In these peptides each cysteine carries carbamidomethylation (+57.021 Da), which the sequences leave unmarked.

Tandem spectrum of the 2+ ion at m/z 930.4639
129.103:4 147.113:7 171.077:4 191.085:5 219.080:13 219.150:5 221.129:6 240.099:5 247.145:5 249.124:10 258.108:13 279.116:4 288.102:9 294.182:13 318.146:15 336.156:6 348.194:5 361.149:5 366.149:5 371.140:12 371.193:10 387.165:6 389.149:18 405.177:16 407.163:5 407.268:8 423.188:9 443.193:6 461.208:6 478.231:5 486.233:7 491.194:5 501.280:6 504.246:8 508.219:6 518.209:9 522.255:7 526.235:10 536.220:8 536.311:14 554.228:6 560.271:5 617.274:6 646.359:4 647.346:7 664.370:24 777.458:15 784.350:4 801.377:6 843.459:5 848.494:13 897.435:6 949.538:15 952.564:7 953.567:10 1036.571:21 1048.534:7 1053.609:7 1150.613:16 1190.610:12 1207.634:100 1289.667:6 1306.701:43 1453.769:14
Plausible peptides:
1) MSSTFVGNSTAIQELFK [secure, 99%]
Theoretical neutral mass: 1858.9135 Da; Intensity explained: 74%; Bond coverage: 14 of 16; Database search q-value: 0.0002; Observed mass: 1858.913 Da; Order not fixed by the main ion series: M1-S2, S3-T4
Peak labels:
129.103: y1-H2O
147.113: y1
191.085: a2
219.080: b2
219.150: int(FV-CO)
221.129: int(TF-CO)
240.099: int(QE-H2O)
247.145: int(FV)
249.124: int(TF)
258.108: int(QE)
288.102: b3-H2O
294.182: y2
318.146: int(STF-H2O)
336.156: int(STF)
348.194: int(TFV)
371.193: int(IQE)
389.149: b4-H2O
407.163: b4
407.268: y3
423.188: int(SSTF)
526.235: a5
536.220: b5-H2O
536.311: y4
554.228: b5
646.359: y5-H2O
647.346: y5-NH3
664.370: y5
777.458: y6
848.494: y7
949.538: y8
1036.571: y9
1150.613: y10
1190.610: y11-NH3
1207.634: y11
1289.667: y12-NH3
1306.701: y12
1453.769: y13

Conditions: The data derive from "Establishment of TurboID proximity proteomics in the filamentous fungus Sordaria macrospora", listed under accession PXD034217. Material from Sordaria macrospora was analysed. The sample: material: mycelium; medium: Sordaria Westergaard's medium with 50 nM biotin and 40 mg/L arginine; time: 4 days growth; treatment: biotin boost 10 µM, 30 min; extract: biotin affinity purification (Strep-Tactin). Proteins were subjected to digestion with trypsin. For these measurements the instrument was Q Exactive HF. Peaks come from MaxQuant's processed lists, in which most multiply charged fragments are given as 1+.